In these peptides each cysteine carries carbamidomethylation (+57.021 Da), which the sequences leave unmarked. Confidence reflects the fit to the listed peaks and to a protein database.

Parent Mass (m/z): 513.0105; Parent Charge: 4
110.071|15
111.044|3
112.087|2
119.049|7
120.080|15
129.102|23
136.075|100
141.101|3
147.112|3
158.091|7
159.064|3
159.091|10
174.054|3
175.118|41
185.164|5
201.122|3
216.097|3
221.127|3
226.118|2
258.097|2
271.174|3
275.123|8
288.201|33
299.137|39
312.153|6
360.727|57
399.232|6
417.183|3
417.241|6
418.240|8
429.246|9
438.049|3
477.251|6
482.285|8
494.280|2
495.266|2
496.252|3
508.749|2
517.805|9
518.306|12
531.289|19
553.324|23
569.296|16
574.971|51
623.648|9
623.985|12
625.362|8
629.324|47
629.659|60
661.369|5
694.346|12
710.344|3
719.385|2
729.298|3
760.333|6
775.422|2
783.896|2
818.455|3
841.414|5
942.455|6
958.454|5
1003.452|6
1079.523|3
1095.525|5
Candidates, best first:
#1 YYMRDSQAAKDLLYRR (almost certain)
Modified residues: none
Formula: C90H141N27O26S
Explained intensity: 64%
Neutral mass: 2048.013 Da
Peaks accounted for: 136.075: immonium Y, 629.659: y15+++ isotope, 360.727: y5++, 574.971: y14+++, 629.324: y15+++, 175.118: y1+, 299.137: a2+, 553.324: y9++, 531.289: y13+++, 518.306: y8++ isotope, 517.805: y8++, 418.240: y6++, 482.285: y7++, 158.091: y1-NH3+, 399.232: int QAAK, 477.251: y3-NH3+, 271.174: int AAK, 729.298: b5+, 216.097: int SQ, 508.749: parent-NH3++++, 494.280: y3+, 112.087: immonium R-NH3

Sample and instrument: Material from Homo sapiens was analysed. The peptides result from digestion with trypsin. Precursor fragmentation: HCD.